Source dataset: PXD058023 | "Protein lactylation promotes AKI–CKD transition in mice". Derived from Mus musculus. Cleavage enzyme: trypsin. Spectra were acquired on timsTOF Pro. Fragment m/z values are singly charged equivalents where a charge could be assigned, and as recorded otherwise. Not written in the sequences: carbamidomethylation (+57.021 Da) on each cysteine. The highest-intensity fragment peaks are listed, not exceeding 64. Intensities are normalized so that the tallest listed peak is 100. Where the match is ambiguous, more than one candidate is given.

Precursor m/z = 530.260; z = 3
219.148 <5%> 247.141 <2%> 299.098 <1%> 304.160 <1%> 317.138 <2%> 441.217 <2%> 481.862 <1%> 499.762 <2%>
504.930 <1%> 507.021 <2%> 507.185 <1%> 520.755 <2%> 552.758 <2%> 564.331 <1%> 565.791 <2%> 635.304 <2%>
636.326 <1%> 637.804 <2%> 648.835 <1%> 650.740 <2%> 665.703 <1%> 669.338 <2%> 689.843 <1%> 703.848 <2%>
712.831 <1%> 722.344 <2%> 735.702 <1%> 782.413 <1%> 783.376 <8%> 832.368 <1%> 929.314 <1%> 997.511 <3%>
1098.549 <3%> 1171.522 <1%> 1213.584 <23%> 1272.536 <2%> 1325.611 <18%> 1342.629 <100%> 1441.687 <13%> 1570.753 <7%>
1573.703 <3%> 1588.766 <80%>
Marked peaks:
m/z 219.148: a2
m/z 247.141: b2
m/z 304.160: y2
m/z 441.217: y3
m/z 669.338: y5
m/z 712.831: y11-NH3(2+)
m/z 783.376: y6
m/z 997.511: y7
m/z 1098.549: y8
m/z 1213.584: y9
m/z 1325.611: y10-NH3
m/z 1342.629: y10
m/z 1441.687: y11
m/z 1588.766: precursor
Sequence: FVEDTK(+86.04)NEVHER
ID confidence: highly likely, 90%
Lower-ranked matches: nothing close
PTMs: hydroxyisobutyrylation on K6
Explained intensity: 84%
Bonds covered: 9 of 11
Source protein: Carbonyl reductase [NADPH] 3 (Cbr3, Q8K354)
Organism: Mus musculus
Measured neutral mass: 1587.758 Da